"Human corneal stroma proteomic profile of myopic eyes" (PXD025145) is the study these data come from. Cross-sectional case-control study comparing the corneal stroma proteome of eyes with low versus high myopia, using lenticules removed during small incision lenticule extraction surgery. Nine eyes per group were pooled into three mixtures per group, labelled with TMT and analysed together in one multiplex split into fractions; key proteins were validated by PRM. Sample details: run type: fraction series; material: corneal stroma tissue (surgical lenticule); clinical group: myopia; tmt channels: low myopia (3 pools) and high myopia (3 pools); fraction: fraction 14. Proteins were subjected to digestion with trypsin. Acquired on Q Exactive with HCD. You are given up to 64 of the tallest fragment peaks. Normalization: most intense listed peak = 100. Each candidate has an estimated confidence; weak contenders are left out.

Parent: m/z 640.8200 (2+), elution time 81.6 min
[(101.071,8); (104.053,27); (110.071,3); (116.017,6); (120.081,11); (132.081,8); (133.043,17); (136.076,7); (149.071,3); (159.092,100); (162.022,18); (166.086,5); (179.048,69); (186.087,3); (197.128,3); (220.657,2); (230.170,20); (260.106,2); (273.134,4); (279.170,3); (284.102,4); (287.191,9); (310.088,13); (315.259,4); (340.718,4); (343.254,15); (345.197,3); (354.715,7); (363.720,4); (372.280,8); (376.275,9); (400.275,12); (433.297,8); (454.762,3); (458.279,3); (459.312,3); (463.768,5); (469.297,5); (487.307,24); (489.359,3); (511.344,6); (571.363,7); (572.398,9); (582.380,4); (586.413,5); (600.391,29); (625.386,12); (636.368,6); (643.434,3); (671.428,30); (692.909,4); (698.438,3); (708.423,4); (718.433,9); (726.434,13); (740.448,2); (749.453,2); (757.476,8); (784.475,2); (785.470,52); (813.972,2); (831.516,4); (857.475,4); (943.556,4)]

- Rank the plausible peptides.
  (tmt)-GISLANWMC(cam)
Posterior probability: 99%
Lower-ranked matches: n/a

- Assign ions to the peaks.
  M immonium (104.053), C(cam) immonium (133.043), W immonium (159.092), y(1) (179.048), int(AN) (186.087), whole tag (230.170), b(1) (287.191), y(2) (310.088), a(2) (372.280), b(2) (400.275), a(3) (459.312), b(3)-H2O (469.297), b(3) (487.307), a(4) (572.398), b(4)-H2O (582.380), b(4) (600.391), a(5) (643.434), b(5) (671.428), a(6) (757.476), b(6) (785.470)

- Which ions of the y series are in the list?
  y1 and y2.

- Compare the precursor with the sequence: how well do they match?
  The m/z should be 640.8201 in theory, so the error is -0.1 ppm.

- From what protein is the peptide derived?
  Lysozyme C (LYZ, P61626), residues 40 to 48.